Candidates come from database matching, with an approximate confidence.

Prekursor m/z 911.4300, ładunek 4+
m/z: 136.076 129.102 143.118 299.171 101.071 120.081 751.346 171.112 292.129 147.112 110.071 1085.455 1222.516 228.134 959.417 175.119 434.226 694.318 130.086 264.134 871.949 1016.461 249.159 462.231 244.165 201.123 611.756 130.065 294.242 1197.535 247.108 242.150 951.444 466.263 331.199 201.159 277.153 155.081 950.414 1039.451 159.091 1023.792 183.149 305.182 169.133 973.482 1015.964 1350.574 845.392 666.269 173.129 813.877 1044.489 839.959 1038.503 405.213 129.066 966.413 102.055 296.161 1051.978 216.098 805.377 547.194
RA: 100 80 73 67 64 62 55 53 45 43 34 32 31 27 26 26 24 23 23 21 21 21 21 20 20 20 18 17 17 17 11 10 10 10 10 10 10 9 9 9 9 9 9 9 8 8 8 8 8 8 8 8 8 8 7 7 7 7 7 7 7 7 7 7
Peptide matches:
1) AVQYLSSQDEKYQAIGAYYIQHTC(cam)FQDESAK selected as M+1 (0.85)
Elemental formula: C161H237N41O54S
Monoisotopic mass: 3640.6780 Da
Matched intensity: 71%
Backbone bonds with an ion: 11 of 30
Protein's organism: Homo sapiens
Residues the ladder does not order: A1-V2, L5-A14, G16-I20, T23-D27, S29-A30
Explained peaks: 136.08 [imm(Y)], 129.10 [y(1)-H2O], 143.12 [a(2)], 299.17 [b(3)], 101.07 [imm(Q)], 120.08 [imm(F)], 171.11 [b(2)], 292.13 [QY internal], 147.11 [y(1)], 110.07 [imm(H)], 1085.46 [y(9)], 1222.52 [y(10)], 228.13 [VQ internal], 959.42 [y(16)(2+)], 434.23 [y(4)], 130.09 [y(1)-NH3], 264.13 [QY-CO internal], 1016.46 [y(17)(2+) iso1], 249.16 [YL-CO internal], 462.23 [b(4)], 201.12 [y(2)-NH3], 611.76 [y(10)(2+)], 242.15 [IQ internal], 277.15 [YL internal], 950.41 [y(16)-H2O(2+)], 305.18 [y(3)], 1015.96 [y(17)(2+)], 1350.57 [y(11)], 405.21 [QYL internal], 129.07 [GA internal], 102.06 [imm(E)], 216.10 [SQ internal]

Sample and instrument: Taxon: Homo sapiens. Sample details: material: peripheral blood mononuclear cells; treatment: inflammatory stimulation; extract: cytoplasmic protein fraction; method: Q Exactive, shotgun LC-MS/MS. The protease used was trypsin. The experiment used HCD for fragmentation.